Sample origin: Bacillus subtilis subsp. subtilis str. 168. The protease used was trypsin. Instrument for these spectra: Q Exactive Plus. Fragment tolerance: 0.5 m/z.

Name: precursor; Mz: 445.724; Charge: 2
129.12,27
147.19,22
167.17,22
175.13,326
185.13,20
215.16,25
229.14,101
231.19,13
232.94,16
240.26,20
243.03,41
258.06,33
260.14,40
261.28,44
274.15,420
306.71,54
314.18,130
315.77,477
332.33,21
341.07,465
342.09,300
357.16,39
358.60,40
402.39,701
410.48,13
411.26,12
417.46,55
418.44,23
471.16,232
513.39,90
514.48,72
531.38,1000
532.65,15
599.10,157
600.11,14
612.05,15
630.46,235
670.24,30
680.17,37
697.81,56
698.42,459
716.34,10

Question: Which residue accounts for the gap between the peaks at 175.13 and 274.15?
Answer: Gap of 99.02 observed, consistent with residue mass 99.07 for valine (V).

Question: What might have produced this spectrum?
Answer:
  EMVEQVR	99%

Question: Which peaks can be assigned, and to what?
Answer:
ion	m/z
y4+	531.38
y3+	402.39
y5++	315.77
b6-H2O+	698.42
y2+	274.15
y1+	175.13
y5+	630.46
b4-H2O+	471.16
b5-H2O+	599.10
y4-H2O+	513.39
b2+	261.28
b2-H2O+	243.03
a3+	332.33
b5-H2O+ isotope	600.11
b6+	716.34

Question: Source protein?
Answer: Methyl-accepting chemotaxis protein McpC (mcpC, P54576), residues 347 to 353.

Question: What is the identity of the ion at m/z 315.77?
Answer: That's y5++ at m/z 315.77, in other words the last 5 residues (VEQVR), charge 2+.

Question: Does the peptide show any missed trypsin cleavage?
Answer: None were missed.